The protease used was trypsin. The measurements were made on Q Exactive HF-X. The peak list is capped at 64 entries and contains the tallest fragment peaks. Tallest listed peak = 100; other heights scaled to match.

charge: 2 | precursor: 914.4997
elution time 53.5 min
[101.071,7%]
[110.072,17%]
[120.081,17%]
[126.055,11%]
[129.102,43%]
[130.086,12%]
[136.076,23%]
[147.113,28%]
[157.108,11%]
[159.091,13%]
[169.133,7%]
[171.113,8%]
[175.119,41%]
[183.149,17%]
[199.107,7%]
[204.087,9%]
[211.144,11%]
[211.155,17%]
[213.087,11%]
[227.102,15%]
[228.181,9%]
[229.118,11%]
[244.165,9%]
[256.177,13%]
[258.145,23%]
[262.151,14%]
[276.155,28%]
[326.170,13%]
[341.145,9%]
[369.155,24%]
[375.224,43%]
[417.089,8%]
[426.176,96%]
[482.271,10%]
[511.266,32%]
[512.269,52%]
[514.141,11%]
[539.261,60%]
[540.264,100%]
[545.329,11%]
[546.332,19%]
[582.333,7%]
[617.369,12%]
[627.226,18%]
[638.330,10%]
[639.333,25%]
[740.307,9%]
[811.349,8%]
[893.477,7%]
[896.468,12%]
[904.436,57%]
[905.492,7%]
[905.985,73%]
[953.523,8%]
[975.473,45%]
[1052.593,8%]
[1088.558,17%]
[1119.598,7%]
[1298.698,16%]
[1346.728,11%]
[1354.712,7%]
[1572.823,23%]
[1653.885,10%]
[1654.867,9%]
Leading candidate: RVPEVQLMVQSSWLR [firm]
Mods: none; Formula: C81H134N24O22S; Intensity explained: 20%; Backbone bonds with an ion: 7 of 14; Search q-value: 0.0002
Matched peaks:
175.119	y1+
1119.598	y9+
1346.728	y11+
1572.823	y13+
256.177	b2+
482.271	b4+
953.523	b8+
1052.593	b9+
1354.712	b12+
1653.885	b14+
157.108	y1-H2O+
1654.867	y14-NH3+
228.181	a2+
905.492	precursor-H2O++
905.985	precursor-NH3++
101.071	imm(Q)
159.091	imm(W)